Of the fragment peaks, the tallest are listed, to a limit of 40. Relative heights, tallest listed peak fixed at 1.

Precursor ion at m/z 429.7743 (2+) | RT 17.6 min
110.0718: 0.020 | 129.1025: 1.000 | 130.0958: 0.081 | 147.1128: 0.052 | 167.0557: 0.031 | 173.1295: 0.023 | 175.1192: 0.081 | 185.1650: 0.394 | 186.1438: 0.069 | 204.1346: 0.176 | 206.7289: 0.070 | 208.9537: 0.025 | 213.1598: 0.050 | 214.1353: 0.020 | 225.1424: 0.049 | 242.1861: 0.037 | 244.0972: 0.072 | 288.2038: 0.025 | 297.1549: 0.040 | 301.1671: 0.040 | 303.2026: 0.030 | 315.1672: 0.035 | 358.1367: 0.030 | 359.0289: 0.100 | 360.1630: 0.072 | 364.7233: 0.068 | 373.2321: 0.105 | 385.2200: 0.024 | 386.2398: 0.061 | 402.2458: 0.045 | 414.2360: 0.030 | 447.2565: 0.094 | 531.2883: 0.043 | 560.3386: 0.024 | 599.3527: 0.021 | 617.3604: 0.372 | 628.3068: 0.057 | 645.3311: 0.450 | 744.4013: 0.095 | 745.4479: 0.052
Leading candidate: LKGLSGVGK
Posterior probability: 99%
PTMs: none
Molecular formula: C38H71N11O11
Monoisotopic mass: 857.5335 Da
Precursor mass error: +0.7 ppm
Explained intensity: 48%
Backbone bonds with an ion: 7 of 8
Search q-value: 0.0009
Precursor neutral mass: 857.534 Da
Order not shown by the fragments: S5-G6
Fragment matches: y1-H2O = 129.1025, y1 = 147.1128, y2 = 204.1346, b2 = 242.1861, y3 = 303.2026, internal GLSG = 315.1672, y8²⁺ = 373.2321, internal KGLS = 386.2398, y5 = 447.2565, y6 = 560.3386, y7-H2O = 599.3527, y7 = 617.3604

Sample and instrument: The sample was sourced from Pyrococcus furiosus. Sample conditions: material: His-tag affinity eluate from cell lysate; genotype: His-tagged rpoD (RNA polymerase subunit D); treatment: pulldown bait: His-tagged RNA polymerase; time: 12 hours growth; medium: half-strength SME with yeast extract, peptone, pyruvate; setting: 95 °C, anaerobic. Digestion protease: trypsin. Spectra from Q Exactive HF.